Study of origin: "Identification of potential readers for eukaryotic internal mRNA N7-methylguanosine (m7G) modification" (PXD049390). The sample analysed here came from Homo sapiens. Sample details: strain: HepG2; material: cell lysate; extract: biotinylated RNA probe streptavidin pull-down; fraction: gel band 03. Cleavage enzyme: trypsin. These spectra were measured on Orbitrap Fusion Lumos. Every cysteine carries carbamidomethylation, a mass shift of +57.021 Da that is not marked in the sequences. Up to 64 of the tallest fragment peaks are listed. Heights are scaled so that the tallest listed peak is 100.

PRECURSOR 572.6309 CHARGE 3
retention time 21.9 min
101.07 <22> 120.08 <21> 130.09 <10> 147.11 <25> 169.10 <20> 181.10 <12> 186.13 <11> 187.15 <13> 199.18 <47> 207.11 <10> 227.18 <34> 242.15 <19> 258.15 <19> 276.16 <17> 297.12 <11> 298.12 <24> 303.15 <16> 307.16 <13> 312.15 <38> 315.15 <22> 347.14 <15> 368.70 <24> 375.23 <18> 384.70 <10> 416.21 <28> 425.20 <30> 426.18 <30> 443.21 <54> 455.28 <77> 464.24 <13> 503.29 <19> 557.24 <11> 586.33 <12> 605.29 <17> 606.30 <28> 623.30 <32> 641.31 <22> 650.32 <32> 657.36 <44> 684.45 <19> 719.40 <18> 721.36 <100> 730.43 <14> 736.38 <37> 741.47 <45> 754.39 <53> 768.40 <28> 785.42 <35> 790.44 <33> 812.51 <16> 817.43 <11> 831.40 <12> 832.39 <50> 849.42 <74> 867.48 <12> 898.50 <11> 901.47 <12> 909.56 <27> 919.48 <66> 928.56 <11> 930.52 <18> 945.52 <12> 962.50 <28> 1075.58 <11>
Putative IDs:
- QWQPTLLQAM(ox)QVEK | very high
PTMs: oxidation on M10; Theoretical neutral mass: 1714.8712 Da; Precursor error: -0.2 ppm; Explained intensity: 60%; Cleavages seen: 11 of 13; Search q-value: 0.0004; Protein match: TATA box-binding protein-associated factor RNA polymerase I subunit C (TAF1C, Q15572); Location: 324-337; Organism: Homo sapiens
Fragment matches: a1+ at 101.07 | y1-NH3+ at 130.09 | y1+ at 147.11 | LL-CO internal at 199.18 | LL internal at 227.18 | LQ internal at 242.15 | y2-H2O+ at 258.15 | y2+ at 276.16 | b2-NH3+ at 298.12 | b2+ at 315.15 | QAM(ox) internal at 347.14 | y3+ at 375.23 | y7-H2O++ at 416.21 | b3-H2O+ at 425.20 | b3-NH3+ at 426.18 | b3+ at 443.21 | y4+ at 503.29 | y5-CH4SO+ at 586.33 | b5-H2O+ at 623.30 | b5+ at 641.31 | y5+ at 650.32 | y6-CH4SO+ at 657.36 | y6+ at 721.36 | b6-H2O+ at 736.38 | b6+ at 754.39 | y13-H2O++ at 785.42 | y7-H2O+ at 831.40 | y7-NH3+ at 832.39 | y7+ at 849.42 | b7+ at 867.48 | y8-CH4SO+ at 898.50 | y8+ at 962.50 | y9+ at 1075.58